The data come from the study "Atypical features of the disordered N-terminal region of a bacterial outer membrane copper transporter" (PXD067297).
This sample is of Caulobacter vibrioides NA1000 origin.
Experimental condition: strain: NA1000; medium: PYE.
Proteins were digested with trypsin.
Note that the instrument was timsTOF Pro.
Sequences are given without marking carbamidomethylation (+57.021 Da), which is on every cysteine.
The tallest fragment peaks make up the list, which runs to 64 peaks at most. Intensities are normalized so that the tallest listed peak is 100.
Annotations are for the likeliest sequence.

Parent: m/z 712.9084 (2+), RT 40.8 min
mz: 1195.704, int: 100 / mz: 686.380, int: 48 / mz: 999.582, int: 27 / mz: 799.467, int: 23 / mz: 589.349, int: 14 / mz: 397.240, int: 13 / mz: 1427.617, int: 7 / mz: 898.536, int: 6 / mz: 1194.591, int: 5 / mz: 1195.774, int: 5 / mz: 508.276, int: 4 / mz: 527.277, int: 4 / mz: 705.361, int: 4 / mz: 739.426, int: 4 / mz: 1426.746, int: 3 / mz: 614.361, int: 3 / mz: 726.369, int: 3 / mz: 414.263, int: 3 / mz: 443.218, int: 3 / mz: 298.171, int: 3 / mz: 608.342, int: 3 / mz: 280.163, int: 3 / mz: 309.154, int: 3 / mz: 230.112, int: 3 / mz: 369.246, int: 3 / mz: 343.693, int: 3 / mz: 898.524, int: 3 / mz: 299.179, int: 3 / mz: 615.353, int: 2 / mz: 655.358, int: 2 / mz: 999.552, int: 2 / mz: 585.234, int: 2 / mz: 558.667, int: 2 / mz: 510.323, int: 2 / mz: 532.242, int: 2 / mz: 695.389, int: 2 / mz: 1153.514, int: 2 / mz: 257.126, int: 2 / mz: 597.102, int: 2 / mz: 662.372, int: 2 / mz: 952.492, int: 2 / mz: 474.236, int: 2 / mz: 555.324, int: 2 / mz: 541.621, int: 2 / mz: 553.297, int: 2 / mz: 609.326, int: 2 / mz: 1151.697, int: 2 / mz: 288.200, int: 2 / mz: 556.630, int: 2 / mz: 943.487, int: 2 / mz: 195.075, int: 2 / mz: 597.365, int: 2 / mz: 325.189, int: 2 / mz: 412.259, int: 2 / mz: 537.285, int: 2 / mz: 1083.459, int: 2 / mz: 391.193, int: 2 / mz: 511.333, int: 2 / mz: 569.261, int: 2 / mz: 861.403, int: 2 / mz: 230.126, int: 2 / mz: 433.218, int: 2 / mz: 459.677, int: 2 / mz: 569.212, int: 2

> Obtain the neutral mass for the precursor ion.
1423.802 Da, which is the difference m/z − 1.00728 multiplied by 2.

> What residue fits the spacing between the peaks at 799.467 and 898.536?
The interval measures 99.069 and matches valine (V), residue mass 99.068.

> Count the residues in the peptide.
A total of 13 residues.

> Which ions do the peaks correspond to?
686.380 → y6
343.693 → y6++
799.467 → y7 +L
898.536 → y8 +V
999.582 → y9 +T
1195.704 → y11 +PV
662.372 → y12++ +Q
230.112 → b2 +TQ
527.277 → b5 +PVT
739.426 → b7 +VL
589.349 → y11-H2O++
309.154 → b3-H2O
608.342 → b6-H2O
609.326 → b6-NH3
397.240 → PVTV internal
510.323 → PVTVL internal

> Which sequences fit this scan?
TQPVTVLPISVDR, probability 99%